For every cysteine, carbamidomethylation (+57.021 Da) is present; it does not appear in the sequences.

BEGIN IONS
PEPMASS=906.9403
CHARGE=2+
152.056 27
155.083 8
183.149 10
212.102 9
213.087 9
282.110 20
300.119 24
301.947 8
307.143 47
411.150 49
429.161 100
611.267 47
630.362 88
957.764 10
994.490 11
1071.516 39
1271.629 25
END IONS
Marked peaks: y2 (307.143), y5 (630.362), y8 (1071.516), y10 (1271.629), b2 (213.087), b3 (300.119), b4 (429.161), b3-H2O (282.110), b4-H2O (411.150), b6-H2O (611.267)
What it could be:
- [Delta:H(2)C(2)]-EGSEISIYYDPLICK (fairly confident)
Modified residues: an acetaldehyde adduct on the N-terminus
Calculated mass: 1811.8652 Da
Mass error: +0.5 ppm
Cleavages seen: 7 of 14
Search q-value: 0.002
From protein: Propionyl-CoA carboxylase alpha chain, mitochondrial (pcca-1, Q19842)
Position in protein: 423-437
Neutral mass: 1811.866 Da
Order taken from the database: E1-G2, S6-I7, Y8-D10, P11-I13, C14-K15

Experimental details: organism=Caenorhabditis elegans. Whole-worm lysate pulldown with biotinylated modified RNA baits; TCEP reduction, iodoacetamide alkylation, Lys-C/trypsin digestion, C18 desalting; nano RP-LC (50 cm EASY-Spray C18, 4 h gradient) on Q Exactive, DDA top-15 HCD; MaxQuant, iBAQ. Sample conditions: material: whole worm lysate, RNA bait pulldown; time: gravid adult; medium: NGM plates with E. coli HB101. Protease for the digest: trypsin. Acquisition instrument: Q Exactive. The software merged each recognised isotope cluster into one peak at charge 1.